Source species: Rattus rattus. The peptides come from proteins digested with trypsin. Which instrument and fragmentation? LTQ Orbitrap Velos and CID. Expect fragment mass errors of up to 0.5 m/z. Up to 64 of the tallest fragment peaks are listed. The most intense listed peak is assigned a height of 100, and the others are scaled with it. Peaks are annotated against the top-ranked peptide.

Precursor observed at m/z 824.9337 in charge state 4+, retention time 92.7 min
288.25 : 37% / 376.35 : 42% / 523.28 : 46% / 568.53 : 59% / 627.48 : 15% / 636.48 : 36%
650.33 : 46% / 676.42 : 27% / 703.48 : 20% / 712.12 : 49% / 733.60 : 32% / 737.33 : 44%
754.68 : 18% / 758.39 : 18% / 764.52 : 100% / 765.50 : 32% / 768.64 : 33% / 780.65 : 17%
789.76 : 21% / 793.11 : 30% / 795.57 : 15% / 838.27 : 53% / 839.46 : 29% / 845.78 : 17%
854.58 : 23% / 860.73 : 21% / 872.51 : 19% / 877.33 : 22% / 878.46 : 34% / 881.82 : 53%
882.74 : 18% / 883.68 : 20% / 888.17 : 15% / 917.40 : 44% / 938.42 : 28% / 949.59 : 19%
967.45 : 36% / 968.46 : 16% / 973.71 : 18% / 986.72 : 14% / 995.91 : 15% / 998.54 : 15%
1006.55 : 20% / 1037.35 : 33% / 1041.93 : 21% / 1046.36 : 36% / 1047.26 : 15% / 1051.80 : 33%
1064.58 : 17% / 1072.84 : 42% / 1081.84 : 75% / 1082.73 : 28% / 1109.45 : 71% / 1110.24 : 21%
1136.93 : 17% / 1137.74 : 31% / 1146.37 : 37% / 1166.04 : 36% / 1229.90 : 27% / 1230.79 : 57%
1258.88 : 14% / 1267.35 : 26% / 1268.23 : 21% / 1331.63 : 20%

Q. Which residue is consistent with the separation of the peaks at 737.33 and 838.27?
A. Delta = 100.94; match: threonine (T) (residue mass 101.05).

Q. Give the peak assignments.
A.
288.25 y2
376.35 b1
523.28 b2
636.48 b3
650.33 y5
676.42 y11²⁺
737.33 y6
764.52 b4
765.50 b4 M+1
780.65 y13-H2O²⁺
789.76 y13²⁺
838.27 y7
839.46 y7 M+1
860.73 b14²⁺
872.51 y15-H2O²⁺
878.46 b6
881.82 y15²⁺
888.17 y24³⁺
917.40 b15²⁺
938.42 y16²⁺
967.45 y8
968.46 y8 M+1
973.71 b16²⁺
986.72 y17-H2O²⁺
995.91 y17²⁺
1006.55 b7
1046.36 y18²⁺
1051.80 b17²⁺
1081.84 y19²⁺
1109.45 b18²⁺
1146.37 y20²⁺
1166.04 b19²⁺
1267.35 y23²⁺
1331.63 y24²⁺

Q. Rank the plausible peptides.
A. [+304.2054]-AFLQGGQEATDIALLLRDLETSC[+57.0215]SDIR (prob. 99%)

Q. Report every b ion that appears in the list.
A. b1, b2, b3, b4, b6, b7, b14, b15, b16, b17, b18 and b19.

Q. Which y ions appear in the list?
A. y2, y5, y6, y7, y8, y11, y13, y15, y16, y17, y18, y19, y20, y23 and y24.

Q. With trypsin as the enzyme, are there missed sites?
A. Missed cleavage count: 1; located after R17.

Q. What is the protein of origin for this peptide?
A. Dynactin subunit 1 (Dctn1, P28023, Rattus norvegicus), residues 768 to 794 (shared; other genes: 1).